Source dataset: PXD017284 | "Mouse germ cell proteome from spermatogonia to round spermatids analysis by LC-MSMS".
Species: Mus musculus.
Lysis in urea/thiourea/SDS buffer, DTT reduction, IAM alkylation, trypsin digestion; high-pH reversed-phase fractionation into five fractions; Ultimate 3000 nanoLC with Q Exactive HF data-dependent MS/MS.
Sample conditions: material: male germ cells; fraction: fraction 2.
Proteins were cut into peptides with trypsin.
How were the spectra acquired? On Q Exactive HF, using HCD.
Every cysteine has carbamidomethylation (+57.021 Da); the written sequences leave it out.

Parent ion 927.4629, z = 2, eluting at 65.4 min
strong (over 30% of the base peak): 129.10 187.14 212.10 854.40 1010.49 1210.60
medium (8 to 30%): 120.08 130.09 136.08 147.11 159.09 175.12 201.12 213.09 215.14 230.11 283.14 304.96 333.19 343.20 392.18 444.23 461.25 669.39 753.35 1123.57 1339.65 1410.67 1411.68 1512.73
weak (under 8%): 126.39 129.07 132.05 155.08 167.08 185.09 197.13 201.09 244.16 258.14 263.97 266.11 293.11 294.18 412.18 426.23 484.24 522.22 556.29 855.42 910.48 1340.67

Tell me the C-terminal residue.
Lysine [K].

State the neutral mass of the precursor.
1852.911 Da; that is (m/z − 1.00728) times 2.

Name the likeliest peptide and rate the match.
TIQTAESLGVTYEQWK
Conf.: 0.99
Not ruled out: none found

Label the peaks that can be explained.
129.10,y1-H2O
130.09,y1-NH3
136.08,Y immonium
147.11,y1
159.09,W immonium
187.14,a2
197.13,b2-H2O
201.09,int AE
201.12,int SL
212.10,int QT-H2O
215.14,b2
230.11,int QT
258.14,int SLG
293.11,int YE
333.19,y2
343.20,b3
426.23,b4-H2O
461.25,y3
522.22,int TYEQ
753.35,y5
854.40,y6
1010.49,y8
1123.57,y9
1210.60,y10
1339.65,y11
1410.67,y12
1411.68,y12 M+1

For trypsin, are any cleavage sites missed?
None.

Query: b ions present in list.
b2 and b3.

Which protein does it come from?
6-phosphofructo-2-kinase/fructose-2,6-bisphosphatase 2 (Pfkfb2, P70265), residues 310 to 325 (shared; other genes: 1).